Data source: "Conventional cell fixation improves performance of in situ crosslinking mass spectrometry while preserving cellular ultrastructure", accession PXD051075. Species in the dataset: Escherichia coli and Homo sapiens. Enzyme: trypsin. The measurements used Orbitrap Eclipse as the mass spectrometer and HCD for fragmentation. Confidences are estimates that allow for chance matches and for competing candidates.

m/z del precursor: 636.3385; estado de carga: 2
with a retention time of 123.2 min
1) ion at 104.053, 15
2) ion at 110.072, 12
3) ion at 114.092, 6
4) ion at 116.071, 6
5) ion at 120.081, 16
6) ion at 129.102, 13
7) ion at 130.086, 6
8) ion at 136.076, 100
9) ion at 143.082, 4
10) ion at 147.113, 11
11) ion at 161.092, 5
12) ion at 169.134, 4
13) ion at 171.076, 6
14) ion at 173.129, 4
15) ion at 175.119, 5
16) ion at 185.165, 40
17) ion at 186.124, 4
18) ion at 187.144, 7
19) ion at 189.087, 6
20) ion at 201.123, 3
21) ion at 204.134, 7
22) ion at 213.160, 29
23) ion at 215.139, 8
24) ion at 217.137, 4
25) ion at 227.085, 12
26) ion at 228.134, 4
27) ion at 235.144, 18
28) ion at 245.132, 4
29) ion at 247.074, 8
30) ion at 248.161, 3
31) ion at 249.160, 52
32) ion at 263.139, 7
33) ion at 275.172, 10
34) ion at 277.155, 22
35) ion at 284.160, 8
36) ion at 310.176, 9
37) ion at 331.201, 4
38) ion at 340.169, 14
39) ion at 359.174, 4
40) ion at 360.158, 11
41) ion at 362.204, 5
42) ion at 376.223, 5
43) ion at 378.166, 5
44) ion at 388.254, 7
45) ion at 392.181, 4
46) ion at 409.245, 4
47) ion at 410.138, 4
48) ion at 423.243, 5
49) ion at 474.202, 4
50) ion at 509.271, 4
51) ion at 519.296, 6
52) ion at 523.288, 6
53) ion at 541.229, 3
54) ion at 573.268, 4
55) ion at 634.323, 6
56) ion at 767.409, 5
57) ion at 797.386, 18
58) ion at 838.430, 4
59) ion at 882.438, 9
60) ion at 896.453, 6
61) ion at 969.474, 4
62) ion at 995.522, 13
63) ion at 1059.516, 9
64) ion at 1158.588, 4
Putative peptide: VLYVYDMLAGK
Confidence: confident, 99%
Mods: none; Molecular formula: C60H94N12O16S; Precursor error: -0.5 ppm; Intensity explained: 66%; Species: Homo sapiens; Order not fixed by the main ion series: V1-L2
Fragment annotation:
1) ion at 104.053, 15 immonium M
2) ion at 110.072, 12 none
3) ion at 114.092, 6 none
4) ion at 116.071, 6 none
5) ion at 120.081, 16 none
6) ion at 129.102, 13 y1-H2O
7) ion at 130.086, 6 y1-NH3
8) ion at 136.076, 100 immonium Y
9) ion at 143.082, 4 none
10) ion at 147.113, 11 y1
11) ion at 161.092, 5 none
12) ion at 169.134, 4 none
13) ion at 171.076, 6 none
14) ion at 173.129, 4 none
15) ion at 175.119, 5 none
16) ion at 185.165, 40 a2
17) ion at 186.124, 4 y2-H2O
18) ion at 187.144, 7 none
19) ion at 189.087, 6 none
20) ion at 201.123, 3 none
21) ion at 204.134, 7 y2
22) ion at 213.160, 29 b2
23) ion at 215.139, 8 none
24) ion at 217.137, 4 ML-CO internal
25) ion at 227.085, 12 none
26) ion at 228.134, 4 none
27) ion at 235.144, 18 YV-CO internal
28) ion at 245.132, 4 ML internal
29) ion at 247.074, 8 DM internal
30) ion at 248.161, 3 none
31) ion at 249.160, 52 LY-CO internal
32) ion at 263.139, 7 YV internal
33) ion at 275.172, 10 y3
34) ion at 277.155, 22 LY internal
35) ion at 284.160, 8 none
36) ion at 310.176, 9 none
37) ion at 331.201, 4 none
38) ion at 340.169, 14 none
39) ion at 359.174, 4 none
40) ion at 360.158, 11 DML internal
41) ion at 362.204, 5 none
42) ion at 376.223, 5 b3
43) ion at 378.166, 5 VYD internal
44) ion at 388.254, 7 y4
45) ion at 392.181, 4 none
46) ion at 409.245, 4 none
47) ion at 410.138, 4 YDM internal
48) ion at 423.243, 5 none
49) ion at 474.202, 4 none
50) ion at 509.271, 4 none
51) ion at 519.296, 6 y5
52) ion at 523.288, 6 none
53) ion at 541.229, 3 YVYD internal
54) ion at 573.268, 4 none
55) ion at 634.323, 6 y6
56) ion at 767.409, 5 none
57) ion at 797.386, 18 y7
58) ion at 838.430, 4 none
59) ion at 882.438, 9 none
60) ion at 896.453, 6 y8
61) ion at 969.474, 4 none
62) ion at 995.522, 13 none
63) ion at 1059.516, 9 y9
64) ion at 1158.588, 4 none